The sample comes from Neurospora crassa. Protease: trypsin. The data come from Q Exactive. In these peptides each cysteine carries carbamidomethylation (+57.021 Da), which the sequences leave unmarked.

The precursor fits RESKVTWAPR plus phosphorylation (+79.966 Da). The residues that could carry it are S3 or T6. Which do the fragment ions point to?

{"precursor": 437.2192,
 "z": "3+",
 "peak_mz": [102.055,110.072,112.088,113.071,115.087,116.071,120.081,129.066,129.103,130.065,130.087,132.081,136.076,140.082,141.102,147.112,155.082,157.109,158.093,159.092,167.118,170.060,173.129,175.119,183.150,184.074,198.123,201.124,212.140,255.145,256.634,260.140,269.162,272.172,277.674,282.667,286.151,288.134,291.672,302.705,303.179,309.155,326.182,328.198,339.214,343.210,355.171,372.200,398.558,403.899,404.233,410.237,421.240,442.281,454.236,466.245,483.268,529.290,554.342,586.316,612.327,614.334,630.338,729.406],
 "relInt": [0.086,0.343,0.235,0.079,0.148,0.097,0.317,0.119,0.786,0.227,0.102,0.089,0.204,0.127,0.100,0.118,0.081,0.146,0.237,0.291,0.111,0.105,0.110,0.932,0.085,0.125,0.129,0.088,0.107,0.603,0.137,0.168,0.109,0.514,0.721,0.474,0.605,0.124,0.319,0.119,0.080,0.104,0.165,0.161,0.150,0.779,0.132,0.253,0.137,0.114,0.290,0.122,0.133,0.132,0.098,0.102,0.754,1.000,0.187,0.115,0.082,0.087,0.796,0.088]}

The position is S3, as in RES[+79.9663]KVTWAPR. The observation of y5+ at 630.338 and y6+ at 729.406 is consistent with S3 and inconsistent with T6.

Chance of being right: 99%
Peak identities: 102.06 imm. E, 112.09 imm. R-NH3, 157.11 y1-H2O+, 158.09 y1-NH3+, 159.09 imm. W, 173.13 internal VT-CO, 175.12 y1+, 201.12 internal VT, 255.15 y2-NH3+, 256.63 y4-NH3++, 260.14 internal TW-CO, 272.17 y2+, 286.15 b2+, 288.13 internal TW, 291.67 b5-H3PO4++, 326.18 y3-NH3+, 343.21 y3+, 355.17 b3-H3PO4+, 483.27 b4-H3PO4+, 529.29 y4+, 612.33 y5-H2O+, 630.34 y5+, 729.41 y6+